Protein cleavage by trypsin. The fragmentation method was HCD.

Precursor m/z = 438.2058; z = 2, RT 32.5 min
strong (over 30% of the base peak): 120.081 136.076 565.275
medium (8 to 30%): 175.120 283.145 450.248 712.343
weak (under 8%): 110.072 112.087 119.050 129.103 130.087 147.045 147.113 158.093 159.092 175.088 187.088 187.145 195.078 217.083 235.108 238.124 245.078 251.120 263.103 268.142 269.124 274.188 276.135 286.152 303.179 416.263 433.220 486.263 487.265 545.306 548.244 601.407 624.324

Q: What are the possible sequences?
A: YFDFAGR
Estimated confidence: 0.99

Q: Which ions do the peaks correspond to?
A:
- 175.120: y1 +R
- 303.179: y3 +AG
- 450.248: y4 +F
- 565.275: y5 +D
- 712.343: y6 +F
- 158.093: y1-NH3
- 286.152: y3-NH3
- 433.220: y4-NH3
- 548.244: y5-NH3
- 235.108: int. FD-CO
- 263.103: int. FD
- 276.135: int. FAG
- 112.087: immonium R-NH3
- 120.081: immonium F
- 136.076: immonium Y

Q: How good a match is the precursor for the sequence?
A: -0.3 ppm, based on a calculated m/z of 438.2060.

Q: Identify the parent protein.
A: HECT-type E3 ubiquitin transferase (LOC123150907, A0A3B6RHQ7), residues 585 to 591.

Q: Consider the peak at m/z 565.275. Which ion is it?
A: m/z 565.275 is y5: the last 5 residues (DFAGR), charge 1+.